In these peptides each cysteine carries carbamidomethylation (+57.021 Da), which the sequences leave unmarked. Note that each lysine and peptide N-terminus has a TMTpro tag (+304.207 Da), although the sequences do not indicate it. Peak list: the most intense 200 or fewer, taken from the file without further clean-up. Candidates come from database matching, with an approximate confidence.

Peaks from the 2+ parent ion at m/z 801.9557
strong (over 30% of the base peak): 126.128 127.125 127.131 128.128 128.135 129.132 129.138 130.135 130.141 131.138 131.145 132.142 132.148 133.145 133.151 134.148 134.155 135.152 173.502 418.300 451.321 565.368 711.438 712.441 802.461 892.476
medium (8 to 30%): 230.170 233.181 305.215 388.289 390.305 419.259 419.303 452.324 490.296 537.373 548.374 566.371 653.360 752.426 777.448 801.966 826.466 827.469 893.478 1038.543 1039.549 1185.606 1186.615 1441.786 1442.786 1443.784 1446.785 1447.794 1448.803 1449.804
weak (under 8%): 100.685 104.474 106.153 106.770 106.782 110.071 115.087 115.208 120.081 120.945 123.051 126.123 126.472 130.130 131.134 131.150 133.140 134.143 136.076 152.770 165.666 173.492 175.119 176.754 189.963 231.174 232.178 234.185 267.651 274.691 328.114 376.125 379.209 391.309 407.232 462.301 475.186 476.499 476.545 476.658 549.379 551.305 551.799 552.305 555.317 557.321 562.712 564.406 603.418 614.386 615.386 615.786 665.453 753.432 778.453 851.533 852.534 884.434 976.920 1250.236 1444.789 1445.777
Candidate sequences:
- LFPDDPYK (confidence 99%)
Modifications: only the fixed ones; Chemical formula: C64[13C]14H117N11[15N]4O20; Theoretical neutral mass: 1601.8950 Da; Intensity explained: 78%; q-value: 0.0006; Taxon: Mus musculus; Neutral mass: 1601.897 Da; Order taken from the database: P3-D4
Peaks accounted for: 120.08 is Imm-F, 126.12 is reporter ion, 126.13 is reporter ion, 127.13 is reporter ion, 127.13 is reporter ion, 128.13 is reporter ion, 128.14 is reporter ion, 129.13 is reporter ion, 129.14 is reporter ion, 130.13 is reporter ion, 130.14 is reporter ion, 130.14 is reporter ion, 131.13 is reporter ion, 131.14 is reporter ion, 131.15 is reporter ion, 131.15 is reporter ion, 132.14 is reporter ion, 132.15 is reporter ion, 133.14 is reporter ion, 133.15 is reporter ion, 133.15 is reporter ion, 134.14 is reporter ion, 134.15 is reporter ion, 134.16 is reporter ion, 135.15 is reporter ion, 136.08 is Imm-Y, 305.22 is whole tag, 328.11 is PDD internal, 390.31 is a_1, 391.31 is a_1 isotope, 418.30 is b_1, 419.30 is b_1 isotope, 451.32 is y_1, 452.32 is y_1 isotope, 475.19 is FPDD internal, 537.37 is a_2, 565.37 is b_2, 566.37 is b_2 isotope, 614.39 is y_2, 615.39 is y_2 isotope, 711.44 is y_3, 712.44 is y_3 isotope, 777.45 is b_4, 778.45 is b_4 isotope, 826.47 is y_4, 827.47 is y_4 isotope, 892.48 is b_5, 893.48 is b_5 isotope, 1038.54 is y_6, 1185.61 is y_7, 1186.62 is y_7 isotope
Likely interfering peptide: NAYVWTLK/2 at m/z 801.98, with 490.30 is b_2, 564.41 is y_2, 653.36 is b_3, 665.45 is y_3, 752.43 is b_4, 851.53 is y_4, 1039.55 is b_6

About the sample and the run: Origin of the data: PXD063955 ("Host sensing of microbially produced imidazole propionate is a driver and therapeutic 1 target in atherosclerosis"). Species of origin: Mus musculus. For digestion, trypsin was used. Measured on Orbitrap Fusion (HCD).